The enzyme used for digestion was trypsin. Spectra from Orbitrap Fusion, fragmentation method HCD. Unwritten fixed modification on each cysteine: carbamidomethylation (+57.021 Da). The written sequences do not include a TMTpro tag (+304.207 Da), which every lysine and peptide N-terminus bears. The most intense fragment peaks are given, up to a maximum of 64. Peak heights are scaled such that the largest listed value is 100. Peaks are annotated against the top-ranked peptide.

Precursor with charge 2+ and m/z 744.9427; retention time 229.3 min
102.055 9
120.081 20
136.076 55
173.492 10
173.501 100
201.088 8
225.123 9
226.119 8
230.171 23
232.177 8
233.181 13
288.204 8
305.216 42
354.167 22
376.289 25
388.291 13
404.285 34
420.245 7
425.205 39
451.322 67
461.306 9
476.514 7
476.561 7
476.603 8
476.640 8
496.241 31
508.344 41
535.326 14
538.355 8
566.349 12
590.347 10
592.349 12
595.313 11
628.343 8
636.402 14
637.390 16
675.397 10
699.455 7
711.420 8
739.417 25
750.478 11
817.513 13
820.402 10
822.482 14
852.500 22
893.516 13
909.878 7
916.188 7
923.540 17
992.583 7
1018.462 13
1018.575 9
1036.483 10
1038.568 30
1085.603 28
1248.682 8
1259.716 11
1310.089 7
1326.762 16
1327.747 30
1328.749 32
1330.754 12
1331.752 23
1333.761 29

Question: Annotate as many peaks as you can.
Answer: 451.322 y1 | 566.349 y2 | 637.390 y3 | 750.478 y4 | 1085.603 y7 | 404.285 b1 | 535.326 b2 | 592.349 b3 | 739.417 b4 | 852.500 b5 | 923.540 b6 | 1038.568 b7 | 376.289 a1 | 711.420 a4 | 120.081 imm. F | 305.216 tag ion

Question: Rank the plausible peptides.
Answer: VMGFLADK (almost certain)

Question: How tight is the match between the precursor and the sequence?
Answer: theoretical_mz=744.9406; error=+2.8 ppm.

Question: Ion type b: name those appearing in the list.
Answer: b1, b2, b3, b4, b5, b6 and b7.

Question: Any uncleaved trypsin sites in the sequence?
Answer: It has none.

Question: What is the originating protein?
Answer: Cleavage and polyadenylation specificity factor subunit 3 (Cpsf3, Q9QXK7), residues 466 to 473.